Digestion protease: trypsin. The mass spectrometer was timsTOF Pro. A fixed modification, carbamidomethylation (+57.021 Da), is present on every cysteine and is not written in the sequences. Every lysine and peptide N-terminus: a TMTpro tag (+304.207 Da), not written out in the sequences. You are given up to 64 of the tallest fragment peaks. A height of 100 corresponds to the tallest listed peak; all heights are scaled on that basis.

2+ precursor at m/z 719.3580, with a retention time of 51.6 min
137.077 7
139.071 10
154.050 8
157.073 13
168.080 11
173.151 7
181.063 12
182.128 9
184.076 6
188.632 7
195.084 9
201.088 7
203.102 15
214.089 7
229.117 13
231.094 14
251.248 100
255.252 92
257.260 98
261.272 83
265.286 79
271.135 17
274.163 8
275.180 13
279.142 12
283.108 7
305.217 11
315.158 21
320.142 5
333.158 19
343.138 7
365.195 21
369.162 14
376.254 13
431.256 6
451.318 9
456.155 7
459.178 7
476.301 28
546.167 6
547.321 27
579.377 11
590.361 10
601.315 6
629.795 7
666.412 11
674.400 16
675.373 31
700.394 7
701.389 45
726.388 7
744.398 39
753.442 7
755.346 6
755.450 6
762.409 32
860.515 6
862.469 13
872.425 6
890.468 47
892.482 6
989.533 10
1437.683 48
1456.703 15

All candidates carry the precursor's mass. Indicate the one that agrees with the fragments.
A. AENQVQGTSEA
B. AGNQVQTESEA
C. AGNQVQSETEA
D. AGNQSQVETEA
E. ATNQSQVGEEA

D, that is, AGNQSQVETEA.

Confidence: 0.99
Annotation: {"201.088": "y2-H2O", "305.217": "cleaved tag", "320.142": "y3", "376.254": "b1", "547.321": "b3", "675.373": "b4", "744.398": "b5-H2O", "762.409": "b5", "862.469": "a6", "890.468": "b6", "989.533": "b7"}